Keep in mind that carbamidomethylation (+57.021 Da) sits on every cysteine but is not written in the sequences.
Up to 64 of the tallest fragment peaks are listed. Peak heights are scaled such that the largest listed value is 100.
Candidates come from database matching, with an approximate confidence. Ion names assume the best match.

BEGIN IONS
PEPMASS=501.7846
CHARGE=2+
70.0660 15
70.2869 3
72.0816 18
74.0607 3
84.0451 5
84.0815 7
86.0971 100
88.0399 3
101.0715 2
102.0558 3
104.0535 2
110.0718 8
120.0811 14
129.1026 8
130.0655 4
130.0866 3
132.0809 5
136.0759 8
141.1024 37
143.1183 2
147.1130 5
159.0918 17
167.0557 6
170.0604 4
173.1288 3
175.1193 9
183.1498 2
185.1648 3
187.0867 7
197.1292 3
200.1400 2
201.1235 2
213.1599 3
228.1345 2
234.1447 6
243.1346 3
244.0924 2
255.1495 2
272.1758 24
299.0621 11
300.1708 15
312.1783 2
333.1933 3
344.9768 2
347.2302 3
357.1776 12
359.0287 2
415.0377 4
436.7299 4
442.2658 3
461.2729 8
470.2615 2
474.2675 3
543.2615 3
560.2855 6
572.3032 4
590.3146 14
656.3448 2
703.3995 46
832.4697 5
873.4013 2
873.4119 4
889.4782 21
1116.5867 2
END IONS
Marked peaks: 147.1130 [y1+] | 234.1447 [y2+] | 347.2302 [y3+] | 461.2729 [y4+] | 590.3146 [y5+] | 703.3995 [y6+] | 889.4782 [y7+] | 300.1708 [b2+] | 656.3448 [b5+] | 129.1026 [y1-H2O+] | 130.0866 [y1-NH3+] | 572.3032 [y5-H2O+] | 436.7299 [y7-NH3++] | 272.1758 [a2+] | 173.1288 [int. LS-CO] | 200.1400 [int. NL-CO] | 201.1235 [int. LS] | 228.1345 [int. NL] | 243.1346 [int. IE] | 244.0924 [int. EN] | 357.1776 [int. IEN] | 470.2615 [int. IENL] | 84.0451 [imm. E-H2O] | 84.0815 [imm. K-NH3] | 86.0971 [imm. L/I] | 102.0558 [imm. E] | 159.0918 [imm. W]
Putative IDs:
  IWIENLSK, probability 0.99
PTMs: none
Molecular formula: C47H75N11O13
Bonds covered: 7 of 7
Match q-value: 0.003
Observed mass: 1001.555 Da

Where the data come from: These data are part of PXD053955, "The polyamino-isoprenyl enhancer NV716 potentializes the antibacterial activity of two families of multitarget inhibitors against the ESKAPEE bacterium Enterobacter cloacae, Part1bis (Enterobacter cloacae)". Origin (species): Enterobacter cloacae. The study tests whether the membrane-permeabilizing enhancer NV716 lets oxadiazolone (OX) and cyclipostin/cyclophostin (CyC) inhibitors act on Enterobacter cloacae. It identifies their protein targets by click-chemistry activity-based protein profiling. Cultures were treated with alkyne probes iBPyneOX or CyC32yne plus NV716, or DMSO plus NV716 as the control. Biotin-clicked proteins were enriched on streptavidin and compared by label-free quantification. Sample conditions: strain: ATCC 23355; material: cell lysate; extract: streptavidin enrichment of click-labelled proteins. The sample was digested using trypsin. Recorded on Q Exactive Plus. Where isotope peaks gave a fragment's charge, it was converted to its singly charged m/z.